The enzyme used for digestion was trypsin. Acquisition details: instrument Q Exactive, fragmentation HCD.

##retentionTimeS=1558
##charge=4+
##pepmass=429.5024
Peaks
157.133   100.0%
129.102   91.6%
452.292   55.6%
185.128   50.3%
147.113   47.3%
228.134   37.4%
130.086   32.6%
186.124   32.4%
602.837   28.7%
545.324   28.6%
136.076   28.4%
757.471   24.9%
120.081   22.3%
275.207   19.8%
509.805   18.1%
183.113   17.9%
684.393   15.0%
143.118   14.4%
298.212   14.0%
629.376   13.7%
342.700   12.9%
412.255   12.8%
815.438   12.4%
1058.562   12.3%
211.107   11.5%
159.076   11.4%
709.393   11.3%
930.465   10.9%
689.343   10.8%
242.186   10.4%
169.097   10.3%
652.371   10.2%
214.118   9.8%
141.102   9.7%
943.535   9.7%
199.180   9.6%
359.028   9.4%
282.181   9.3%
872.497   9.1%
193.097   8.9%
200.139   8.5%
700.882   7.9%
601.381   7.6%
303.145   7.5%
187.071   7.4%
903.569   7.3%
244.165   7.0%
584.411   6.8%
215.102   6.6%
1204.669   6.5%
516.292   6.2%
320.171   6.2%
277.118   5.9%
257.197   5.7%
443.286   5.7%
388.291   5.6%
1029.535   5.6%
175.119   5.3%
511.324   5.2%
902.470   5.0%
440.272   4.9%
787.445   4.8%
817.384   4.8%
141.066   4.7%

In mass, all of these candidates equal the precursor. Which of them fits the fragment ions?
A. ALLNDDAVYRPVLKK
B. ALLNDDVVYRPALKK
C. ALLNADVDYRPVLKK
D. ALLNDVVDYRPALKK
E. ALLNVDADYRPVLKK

Option E, ALLNVDADYRPVLKK.

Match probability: 0.99
Fragment matches: 147.113: y1, 275.207: y2, 388.291: y3, 584.411: y5, 903.569: y7, 452.292: y7(2+), 509.805: y8(2+), 545.324: y9(2+), 1204.669: y10, 602.837: y10(2+), 652.371: y11(2+), 709.393: y12(2+), 185.128: b2, 298.212: b3, 412.255: b4, 511.324: b5, 129.102: y1-H2O, 130.086: y1-NH3, 257.197: y2-H2O, 700.882: y12-NH3(2+), 157.133: a2, 159.076: int(DA-CO), 186.124: int(NV-CO), 187.071: int(DA), 200.139: int(LN-CO), 214.118: int(NV), 215.102: int(VD), 228.134: int(LN), 242.186: int(LK), 320.171: int(YR), 516.292: int(YRPV), 136.076: Y immonium